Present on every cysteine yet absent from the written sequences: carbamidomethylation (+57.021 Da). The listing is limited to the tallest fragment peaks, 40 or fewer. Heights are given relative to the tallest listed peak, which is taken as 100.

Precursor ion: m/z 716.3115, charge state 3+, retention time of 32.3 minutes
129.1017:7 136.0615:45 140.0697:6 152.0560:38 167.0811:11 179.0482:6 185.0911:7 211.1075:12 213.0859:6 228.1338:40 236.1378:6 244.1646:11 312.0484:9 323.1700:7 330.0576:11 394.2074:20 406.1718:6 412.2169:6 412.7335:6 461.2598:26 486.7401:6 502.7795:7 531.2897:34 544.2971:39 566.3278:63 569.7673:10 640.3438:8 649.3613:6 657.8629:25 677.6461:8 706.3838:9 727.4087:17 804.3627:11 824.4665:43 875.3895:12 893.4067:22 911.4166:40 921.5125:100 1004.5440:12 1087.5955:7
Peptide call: ETPRPEGGSPS[Phospho]PAGT[Phospho]PPQPK (confidence 90%)
Calculated mass: 2145.9133 Da; Explained intensity: 25%; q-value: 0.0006; Species: Homo sapiens; Observed mass: 2145.913 Da; Order not shown by the fragments: E1-S9, P10-A13, G14-T15, P16-Q18, P19-K20
Peak annotations: [(129.10, "y1-H2O"), (213.09, "b2-H2O"), (244.16, "y2"), (323.17, "int PPQ"), (566.33, "y5"), (569.77, "y11-H3PO4++"), (649.36, "y6-H3PO4"), (706.38, "y7-H3PO4"), (804.36, "y7"), (893.41, "b9-H2O"), (911.42, "b9")]

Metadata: The analysed material came from Homo sapiens. Sample details: material: cancer cell line. Proteins were cut into peptides with trypsin. The measurements were made on Q Exactive Plus.